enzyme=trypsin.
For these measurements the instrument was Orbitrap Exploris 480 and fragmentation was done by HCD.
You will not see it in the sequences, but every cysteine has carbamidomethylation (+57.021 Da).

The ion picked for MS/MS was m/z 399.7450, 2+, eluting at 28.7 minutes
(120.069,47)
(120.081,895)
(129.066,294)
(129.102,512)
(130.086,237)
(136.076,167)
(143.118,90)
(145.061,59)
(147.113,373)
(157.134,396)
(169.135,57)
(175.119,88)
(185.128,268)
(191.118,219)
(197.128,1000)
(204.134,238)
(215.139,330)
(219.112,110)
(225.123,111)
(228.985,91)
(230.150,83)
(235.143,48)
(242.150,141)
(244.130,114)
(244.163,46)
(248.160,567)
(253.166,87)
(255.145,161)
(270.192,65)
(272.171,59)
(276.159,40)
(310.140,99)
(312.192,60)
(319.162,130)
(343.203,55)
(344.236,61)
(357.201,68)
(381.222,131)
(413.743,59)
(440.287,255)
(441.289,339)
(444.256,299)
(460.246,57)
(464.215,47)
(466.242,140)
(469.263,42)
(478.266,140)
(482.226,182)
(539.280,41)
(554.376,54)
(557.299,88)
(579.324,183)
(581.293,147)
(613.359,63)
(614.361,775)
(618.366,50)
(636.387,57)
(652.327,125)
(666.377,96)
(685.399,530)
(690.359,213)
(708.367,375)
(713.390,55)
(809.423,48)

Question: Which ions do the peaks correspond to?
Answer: 157.134: a2+; 175.119: y1+; 185.128: b2+; 242.150: b3+; 255.145: y2-NH3+; 272.171: y2+; 444.256: y4+; 614.361: y6+; 685.399: y7+

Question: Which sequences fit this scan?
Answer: IAGLTAPR
ID confidence: firm, 99%
Alternative assignments: n/a

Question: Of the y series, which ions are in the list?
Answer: y1, y2, y4, y6 and y7.